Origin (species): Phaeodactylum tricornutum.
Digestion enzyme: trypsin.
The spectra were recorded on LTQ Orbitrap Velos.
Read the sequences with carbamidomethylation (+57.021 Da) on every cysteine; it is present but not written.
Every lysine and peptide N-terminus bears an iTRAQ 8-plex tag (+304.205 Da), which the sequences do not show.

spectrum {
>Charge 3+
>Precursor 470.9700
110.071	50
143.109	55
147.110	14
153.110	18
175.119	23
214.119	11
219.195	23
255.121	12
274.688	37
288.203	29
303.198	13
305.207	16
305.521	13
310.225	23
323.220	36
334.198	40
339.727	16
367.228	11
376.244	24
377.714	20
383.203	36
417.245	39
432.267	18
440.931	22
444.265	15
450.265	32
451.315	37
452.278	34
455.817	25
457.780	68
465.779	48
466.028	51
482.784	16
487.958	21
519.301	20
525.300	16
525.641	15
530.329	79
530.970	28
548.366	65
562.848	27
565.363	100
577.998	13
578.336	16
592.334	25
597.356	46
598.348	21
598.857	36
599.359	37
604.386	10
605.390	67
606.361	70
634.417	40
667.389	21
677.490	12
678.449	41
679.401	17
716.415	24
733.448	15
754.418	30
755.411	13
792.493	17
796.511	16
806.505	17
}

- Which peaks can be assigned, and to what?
  y1 at 451.315, y2 at 548.366, y2++ at 274.688, y3 at 605.390, y3++ at 303.198, y4 at 733.448, y4++ at 367.228, b1 at 452.278, b2 at 565.363, b3 at 678.449, b4 at 806.505, y4-NH3 at 716.415

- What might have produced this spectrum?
  FLLQGPK
Posterior probability: 0.99

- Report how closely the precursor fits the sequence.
  From the calculated m/z, 470.9691, an error of +1.8 ppm follows.

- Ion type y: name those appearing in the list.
  y1, y2, y3 and y4.